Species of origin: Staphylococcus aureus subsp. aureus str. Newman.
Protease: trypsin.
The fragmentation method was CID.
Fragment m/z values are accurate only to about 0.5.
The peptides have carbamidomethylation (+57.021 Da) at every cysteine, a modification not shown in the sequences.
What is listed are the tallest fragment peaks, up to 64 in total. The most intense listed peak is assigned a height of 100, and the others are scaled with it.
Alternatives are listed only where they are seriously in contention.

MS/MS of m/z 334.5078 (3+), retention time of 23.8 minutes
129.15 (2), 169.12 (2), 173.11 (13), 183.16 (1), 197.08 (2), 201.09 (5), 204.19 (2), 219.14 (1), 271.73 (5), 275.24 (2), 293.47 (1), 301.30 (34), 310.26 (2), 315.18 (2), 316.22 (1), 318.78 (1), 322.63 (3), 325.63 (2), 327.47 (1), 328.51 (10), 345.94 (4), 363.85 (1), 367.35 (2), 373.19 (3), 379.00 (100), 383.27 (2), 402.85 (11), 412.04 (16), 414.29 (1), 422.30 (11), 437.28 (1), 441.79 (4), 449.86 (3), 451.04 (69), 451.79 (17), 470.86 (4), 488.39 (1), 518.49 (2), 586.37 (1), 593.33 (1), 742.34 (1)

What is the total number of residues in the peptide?
The peptide is 9 residues long.

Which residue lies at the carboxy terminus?
K (lysine).

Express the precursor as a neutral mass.
1000.502 Da, found by subtracting 1.00728 from the m/z and multiplying the difference by 3.

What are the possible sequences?
TGSHMDLIK, confident

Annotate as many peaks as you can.
y8+++ or y5-H2O++ = 301.30; y5++ = 310.26; prec-H2O+++ = 328.51; y3 = 373.19; y6++ = 379.00; y7++ = 422.30; y8-H2O++ = 441.79; y8++ = 451.04

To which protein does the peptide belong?
Probable malate:quinone oxidoreductase 1 (mqo1, P65421), residues 329 to 337.

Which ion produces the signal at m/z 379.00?
The peak at m/z 379.00 is y6++: the last 6 residues (HMDLIK), charge 2+.

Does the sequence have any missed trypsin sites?
No missed cleavages.